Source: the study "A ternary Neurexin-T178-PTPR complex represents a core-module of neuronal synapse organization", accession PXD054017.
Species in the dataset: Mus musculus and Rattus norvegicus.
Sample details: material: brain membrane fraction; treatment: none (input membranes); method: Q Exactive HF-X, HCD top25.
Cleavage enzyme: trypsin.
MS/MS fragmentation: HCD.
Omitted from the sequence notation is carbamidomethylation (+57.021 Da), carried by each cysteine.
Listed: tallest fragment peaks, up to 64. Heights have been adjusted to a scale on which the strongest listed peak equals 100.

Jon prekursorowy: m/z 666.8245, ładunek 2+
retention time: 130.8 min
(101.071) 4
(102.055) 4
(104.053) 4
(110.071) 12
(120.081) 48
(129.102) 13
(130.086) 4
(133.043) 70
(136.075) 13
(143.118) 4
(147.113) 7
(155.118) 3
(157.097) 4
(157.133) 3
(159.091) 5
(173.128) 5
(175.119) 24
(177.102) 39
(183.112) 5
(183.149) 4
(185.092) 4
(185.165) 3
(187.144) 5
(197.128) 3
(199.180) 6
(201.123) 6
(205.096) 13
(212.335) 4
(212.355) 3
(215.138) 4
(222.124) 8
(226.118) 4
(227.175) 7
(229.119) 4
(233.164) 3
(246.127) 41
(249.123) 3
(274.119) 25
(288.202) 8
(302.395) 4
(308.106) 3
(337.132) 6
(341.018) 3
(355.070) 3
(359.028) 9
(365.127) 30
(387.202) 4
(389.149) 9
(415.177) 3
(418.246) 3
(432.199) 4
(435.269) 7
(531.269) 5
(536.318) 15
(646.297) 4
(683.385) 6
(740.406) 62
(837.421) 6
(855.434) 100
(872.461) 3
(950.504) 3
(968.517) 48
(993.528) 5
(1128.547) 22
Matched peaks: y1 +R at 175.119 | y2 +L at 288.202 | y3 +F at 435.269 | y4 +T at 536.318 | y5 +F at 683.385 | y6 +G at 740.406 | y7 +D at 855.434 | y8 +I at 968.517 | y9 +C at 1128.547 | b2 +GF at 205.096 | b3 +C at 365.127 | y3-NH3 at 418.246 | y7-H2O at 837.421 | y8-H2O at 950.504 | a2 at 177.102 | a3 at 337.132 | int(ID-CO) at 201.123 | int(ID) at 229.119 | int(CI-CO) at 246.127 | int(FT) at 249.123 | int(CI) at 274.119 | int(FC) at 308.106 | int(CID) at 389.149 | imm(F) at 120.081 | imm(C(cam)) at 133.043
Hits:
1. GFCIDGFTFLR - 99%
Molecular formula: C62H89N15O16S
Matched intensity: 76%
Bond coverage: 9 of 10
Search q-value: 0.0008